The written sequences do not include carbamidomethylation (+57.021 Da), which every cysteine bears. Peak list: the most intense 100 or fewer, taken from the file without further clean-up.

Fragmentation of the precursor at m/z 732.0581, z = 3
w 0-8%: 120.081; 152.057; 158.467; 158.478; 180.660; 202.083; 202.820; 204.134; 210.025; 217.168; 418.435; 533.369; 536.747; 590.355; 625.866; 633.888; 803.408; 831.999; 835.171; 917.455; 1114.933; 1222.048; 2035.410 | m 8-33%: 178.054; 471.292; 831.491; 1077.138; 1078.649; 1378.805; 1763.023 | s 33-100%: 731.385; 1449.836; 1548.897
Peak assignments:
- 1078.649: y11
- 590.355: y12²⁺ +T
- 625.866: y13²⁺ +A
- 1378.805: y14 +Q
- 1449.836: y15 +A
- 1548.897: y16 +V
- 831.491: y17²⁺ +I
- 1763.023: y18 +T
- 831.999: y17²⁺ isotope
Ranking:
- SDNDTIVAQATPPGRGGVGILR (0.90)
Modified residues: none | Elemental formula: C92H156N30O32 | Explained intensity: 48% | Backbone bonds with an ion: 8 of 21 | Protein's organism: Escherichia coli | Precursor neutral mass: 2193.152 Da

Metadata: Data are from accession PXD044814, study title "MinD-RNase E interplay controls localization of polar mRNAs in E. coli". Sample origin: Escherichia coli. The sample: strain: chi1488 (minicell-producing); material: minicells (cell poles); extract: anti-GFP pull-down of MS2-GFP-bound RNA, on-bead tryptic digest. The digest was prepared with trypsin. Note that the instrument was Q Exactive Plus. Fragment m/z values are singly charged equivalents where a charge could be assigned, and as recorded otherwise.